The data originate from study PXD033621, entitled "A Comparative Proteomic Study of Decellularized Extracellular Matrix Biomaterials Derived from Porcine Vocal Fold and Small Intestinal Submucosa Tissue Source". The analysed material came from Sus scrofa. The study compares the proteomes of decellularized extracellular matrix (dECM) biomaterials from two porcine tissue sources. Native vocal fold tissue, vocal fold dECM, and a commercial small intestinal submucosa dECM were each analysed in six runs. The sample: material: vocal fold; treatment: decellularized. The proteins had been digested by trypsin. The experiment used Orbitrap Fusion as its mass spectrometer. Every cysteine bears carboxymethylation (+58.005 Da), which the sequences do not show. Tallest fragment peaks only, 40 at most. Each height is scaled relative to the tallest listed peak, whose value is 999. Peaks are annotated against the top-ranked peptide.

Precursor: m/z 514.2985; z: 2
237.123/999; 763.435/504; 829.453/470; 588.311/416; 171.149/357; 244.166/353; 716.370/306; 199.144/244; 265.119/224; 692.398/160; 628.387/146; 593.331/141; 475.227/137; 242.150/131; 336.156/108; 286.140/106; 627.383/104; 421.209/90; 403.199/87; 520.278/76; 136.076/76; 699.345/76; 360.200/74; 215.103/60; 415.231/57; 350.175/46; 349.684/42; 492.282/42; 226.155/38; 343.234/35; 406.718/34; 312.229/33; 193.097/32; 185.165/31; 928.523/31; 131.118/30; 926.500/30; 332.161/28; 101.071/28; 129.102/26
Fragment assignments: y3 +NAR = 360.200 | y4 +D = 475.227 | y5 +I = 588.311 | y6 +Q = 716.370 | y7 +L = 829.453 | y7 2+ = 415.231 | y8 +V = 928.523 | b2 +VV = 199.144 | b3 +L = 312.229 | y6-NH3 = 699.345 | y6-H2O 2+ = 349.684 | y6-NH3 2+ = 350.175 | y7-NH3 2+ = 406.718 | a2 = 171.149 | int. LQ = 242.150 | imm(Q) = 101.071
Peptide: VVLQIDNAR
Confidence in the match: very strong, 99%
Modified residues: none
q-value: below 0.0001
Likely also present: TYAVSYVPK, 2+, precursor 514.28. Ions: y2 = 244.166 | b2 = 265.119 | b3 = 336.156 | y3 = 343.234 | y5 = 593.331 | y6 = 692.398 | y7 = 763.435 | y8 = 926.500